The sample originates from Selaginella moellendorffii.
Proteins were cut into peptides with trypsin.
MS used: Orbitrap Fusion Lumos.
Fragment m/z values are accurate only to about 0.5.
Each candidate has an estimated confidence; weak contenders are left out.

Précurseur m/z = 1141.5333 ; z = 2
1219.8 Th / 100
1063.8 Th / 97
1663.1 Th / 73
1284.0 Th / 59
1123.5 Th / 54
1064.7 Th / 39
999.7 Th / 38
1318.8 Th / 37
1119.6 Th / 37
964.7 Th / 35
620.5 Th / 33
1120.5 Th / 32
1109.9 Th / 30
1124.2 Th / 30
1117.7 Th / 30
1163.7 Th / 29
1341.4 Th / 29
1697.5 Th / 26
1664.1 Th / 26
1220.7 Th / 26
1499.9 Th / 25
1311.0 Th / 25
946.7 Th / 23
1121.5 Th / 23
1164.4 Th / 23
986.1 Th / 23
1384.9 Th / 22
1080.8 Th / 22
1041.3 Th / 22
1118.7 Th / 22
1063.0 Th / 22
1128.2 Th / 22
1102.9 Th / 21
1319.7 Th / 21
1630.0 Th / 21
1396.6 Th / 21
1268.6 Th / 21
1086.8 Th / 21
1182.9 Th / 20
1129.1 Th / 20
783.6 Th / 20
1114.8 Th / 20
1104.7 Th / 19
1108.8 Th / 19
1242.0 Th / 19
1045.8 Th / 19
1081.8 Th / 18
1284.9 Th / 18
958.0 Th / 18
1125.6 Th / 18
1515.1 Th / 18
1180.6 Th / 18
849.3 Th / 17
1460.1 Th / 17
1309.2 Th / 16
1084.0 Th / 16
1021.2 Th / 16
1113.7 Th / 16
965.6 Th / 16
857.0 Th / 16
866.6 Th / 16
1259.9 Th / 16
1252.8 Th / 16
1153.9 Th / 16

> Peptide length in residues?
The peptide is 19 residues long.

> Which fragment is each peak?
y5 620.5, y6 +Y 783.6, y8 +TD 999.7, y10 +GY 1219.8, y11 +V 1318.8, y14 +DPV 1630.0, b8 964.7, b9 +V 1063.8, b11 +GY 1284.0, b12 +T 1384.9, b13 +D 1499.9, b14 +Y 1663.1, b8-H2O 946.7, b9-H2O 1045.8, b8 M+1 965.6, b9 M+1 1064.7, y10 M+1 1220.7, b11 M+1 1284.9, y11 M+1 1319.7, b14 M+1 1664.1

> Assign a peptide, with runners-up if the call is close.
TFYIQDPVVGYTDYPFLED (near certain, 99%)

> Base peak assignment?
It is y10 at m/z 1219.8: the last 10 residues (GYTDYPFLED), charge 1+.

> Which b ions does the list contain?
b8, b9, b11, b12, b13 and b14.